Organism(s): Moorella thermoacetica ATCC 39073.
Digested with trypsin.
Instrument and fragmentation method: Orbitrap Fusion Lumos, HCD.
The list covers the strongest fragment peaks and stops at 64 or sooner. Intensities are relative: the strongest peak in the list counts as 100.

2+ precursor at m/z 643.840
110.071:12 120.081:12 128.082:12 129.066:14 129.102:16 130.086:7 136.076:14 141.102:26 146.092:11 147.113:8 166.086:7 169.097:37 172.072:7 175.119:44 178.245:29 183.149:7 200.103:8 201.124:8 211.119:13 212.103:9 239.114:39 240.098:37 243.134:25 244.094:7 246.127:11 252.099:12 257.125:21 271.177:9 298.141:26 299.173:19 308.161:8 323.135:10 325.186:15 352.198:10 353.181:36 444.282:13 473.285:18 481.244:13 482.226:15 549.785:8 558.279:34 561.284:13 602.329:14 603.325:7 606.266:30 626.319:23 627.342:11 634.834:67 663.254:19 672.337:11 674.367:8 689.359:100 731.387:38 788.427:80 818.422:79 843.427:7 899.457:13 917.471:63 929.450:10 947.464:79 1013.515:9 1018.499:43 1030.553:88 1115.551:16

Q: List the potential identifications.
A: {"QQLEVSENALR": "very high, 99%"}

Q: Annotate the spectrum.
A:
689.36,y6
1030.55,y9
788.43,y7
634.83,precursor-18^2+
917.47,y8
175.12,y1
239.11,b2-18
240.10,b2-17
353.18,b3-17
243.13,internal LE
257.13,b2
299.17,internal NAL
473.29,y4
482.23,b4-17
602.33,y5
899.46,y8-18
481.24,b4-18
672.34,y6-17
352.20,b3-18
271.18,y2-17
244.09,internal EN